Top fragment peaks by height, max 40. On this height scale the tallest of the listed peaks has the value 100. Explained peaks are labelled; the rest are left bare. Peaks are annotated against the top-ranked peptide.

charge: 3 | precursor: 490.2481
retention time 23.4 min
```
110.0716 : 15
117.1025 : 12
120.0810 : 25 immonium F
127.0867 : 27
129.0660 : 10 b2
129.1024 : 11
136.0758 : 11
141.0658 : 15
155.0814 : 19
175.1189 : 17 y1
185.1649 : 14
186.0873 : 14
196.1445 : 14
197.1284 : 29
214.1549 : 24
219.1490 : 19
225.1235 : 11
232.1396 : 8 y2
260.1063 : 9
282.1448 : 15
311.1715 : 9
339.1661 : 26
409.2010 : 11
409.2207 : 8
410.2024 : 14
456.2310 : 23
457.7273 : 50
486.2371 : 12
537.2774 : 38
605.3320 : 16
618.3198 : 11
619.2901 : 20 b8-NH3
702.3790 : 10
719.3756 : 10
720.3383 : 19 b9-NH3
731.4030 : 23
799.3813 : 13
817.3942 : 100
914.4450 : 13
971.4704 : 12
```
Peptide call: GAQGPPGATGFPGAAGR
Confidence in the match: 60%
Runners-up: -
Measured neutral mass: 1467.722 Da

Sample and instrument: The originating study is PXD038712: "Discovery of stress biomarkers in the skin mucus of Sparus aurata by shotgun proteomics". The sample is from Sparus aurata. Recorded for this sample: material: skin mucus; treatment: hypoxia. Proteolysis was carried out with trypsin. Data were collected on Q Exactive.